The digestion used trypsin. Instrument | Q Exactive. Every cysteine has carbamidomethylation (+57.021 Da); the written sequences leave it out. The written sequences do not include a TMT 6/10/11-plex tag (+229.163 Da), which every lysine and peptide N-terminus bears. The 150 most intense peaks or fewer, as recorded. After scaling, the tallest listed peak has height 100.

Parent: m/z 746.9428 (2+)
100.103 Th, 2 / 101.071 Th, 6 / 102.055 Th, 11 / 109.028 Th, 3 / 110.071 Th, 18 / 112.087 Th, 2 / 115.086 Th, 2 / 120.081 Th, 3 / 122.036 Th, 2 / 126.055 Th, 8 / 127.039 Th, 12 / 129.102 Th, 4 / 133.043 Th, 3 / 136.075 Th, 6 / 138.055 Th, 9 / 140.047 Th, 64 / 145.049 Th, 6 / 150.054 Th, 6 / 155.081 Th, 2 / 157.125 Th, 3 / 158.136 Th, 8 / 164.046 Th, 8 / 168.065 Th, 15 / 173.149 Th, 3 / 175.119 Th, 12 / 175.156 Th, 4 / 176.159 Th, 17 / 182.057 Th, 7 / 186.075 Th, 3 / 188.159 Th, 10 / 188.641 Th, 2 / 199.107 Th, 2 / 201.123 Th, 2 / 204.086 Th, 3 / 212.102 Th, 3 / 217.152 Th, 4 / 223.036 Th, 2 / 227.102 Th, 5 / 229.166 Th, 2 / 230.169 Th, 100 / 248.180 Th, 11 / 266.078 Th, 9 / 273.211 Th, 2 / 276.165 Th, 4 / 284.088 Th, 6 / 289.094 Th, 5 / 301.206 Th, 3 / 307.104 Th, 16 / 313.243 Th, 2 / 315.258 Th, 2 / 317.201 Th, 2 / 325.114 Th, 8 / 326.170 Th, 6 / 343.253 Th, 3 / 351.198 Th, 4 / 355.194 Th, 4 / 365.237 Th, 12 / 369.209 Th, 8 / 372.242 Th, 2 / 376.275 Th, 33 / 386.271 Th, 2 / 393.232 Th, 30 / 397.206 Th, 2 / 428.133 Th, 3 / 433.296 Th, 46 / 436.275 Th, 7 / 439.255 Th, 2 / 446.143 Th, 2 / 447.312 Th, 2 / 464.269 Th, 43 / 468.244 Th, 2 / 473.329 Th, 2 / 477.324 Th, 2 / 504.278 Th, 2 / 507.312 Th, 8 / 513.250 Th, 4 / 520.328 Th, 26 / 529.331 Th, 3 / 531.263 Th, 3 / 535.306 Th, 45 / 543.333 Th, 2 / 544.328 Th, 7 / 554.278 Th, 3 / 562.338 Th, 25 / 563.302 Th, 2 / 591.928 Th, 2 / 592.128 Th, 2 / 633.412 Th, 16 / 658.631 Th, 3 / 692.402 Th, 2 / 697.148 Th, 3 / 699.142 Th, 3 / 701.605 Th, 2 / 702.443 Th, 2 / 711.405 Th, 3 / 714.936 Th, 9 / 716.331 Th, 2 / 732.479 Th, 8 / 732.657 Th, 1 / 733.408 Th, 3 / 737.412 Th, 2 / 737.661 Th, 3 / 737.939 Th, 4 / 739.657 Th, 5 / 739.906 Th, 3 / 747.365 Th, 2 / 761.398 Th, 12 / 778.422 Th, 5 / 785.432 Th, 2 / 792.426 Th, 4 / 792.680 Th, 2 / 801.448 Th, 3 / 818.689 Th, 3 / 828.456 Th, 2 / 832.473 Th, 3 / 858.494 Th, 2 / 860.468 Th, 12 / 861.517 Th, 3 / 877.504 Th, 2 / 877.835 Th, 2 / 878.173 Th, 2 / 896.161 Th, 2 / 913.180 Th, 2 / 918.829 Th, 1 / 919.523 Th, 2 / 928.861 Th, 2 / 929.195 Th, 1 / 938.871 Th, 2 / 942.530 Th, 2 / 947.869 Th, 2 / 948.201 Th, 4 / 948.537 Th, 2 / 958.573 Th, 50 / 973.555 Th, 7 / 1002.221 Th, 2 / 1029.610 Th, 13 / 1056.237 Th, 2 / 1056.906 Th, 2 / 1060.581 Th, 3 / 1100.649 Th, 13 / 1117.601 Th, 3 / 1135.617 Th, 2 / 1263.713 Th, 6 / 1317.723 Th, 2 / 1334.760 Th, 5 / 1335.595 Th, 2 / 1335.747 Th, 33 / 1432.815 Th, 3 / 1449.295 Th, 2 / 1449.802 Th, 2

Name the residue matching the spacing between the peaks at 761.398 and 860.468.
The spacing of 99.070 matches valine (V), whose residue mass is 99.068.

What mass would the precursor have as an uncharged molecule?
1491.871 Da [(m/z − 1.00728) × 2].

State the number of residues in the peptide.
Its length is 10 residues.

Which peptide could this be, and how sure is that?
YAAPEVISGK (very strong, 99%)

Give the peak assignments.
376.275 y1 +K | 433.296 y2 +G | 520.328 y3 +S | 633.412 y4 +I | 732.479 y5 +V | 861.517 y6 +E | 958.573 y7 +P | 1029.610 y8 +A | 1100.649 y9 +A | 393.232 b1 +Y | 464.269 b2 +A | 535.306 b3 +A | 761.398 b5 +PE | 860.468 b6 +V | 973.555 b7 +I | 1060.581 b8 +S | 1117.601 b9 +G | 365.237 a1 | 436.275 a2 | 507.312 a3 | 733.408 a5 | 832.473 a6 | 737.939 precursor-H2O++ | 326.170 internal PEV | 397.206 internal APEV | 439.255 internal PEVI | 102.055 imm. E | 136.075 imm. Y | 230.169 tag ion

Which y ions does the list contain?
y1, y2, y3, y4, y5, y6, y7, y8 and y9.

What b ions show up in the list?
b1, b2, b3, b5, b6, b7, b8 and b9.

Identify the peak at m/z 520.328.
The peak at m/z 520.328 is assigned to y3, which represents the last 3 residues (SGK), charge 1+.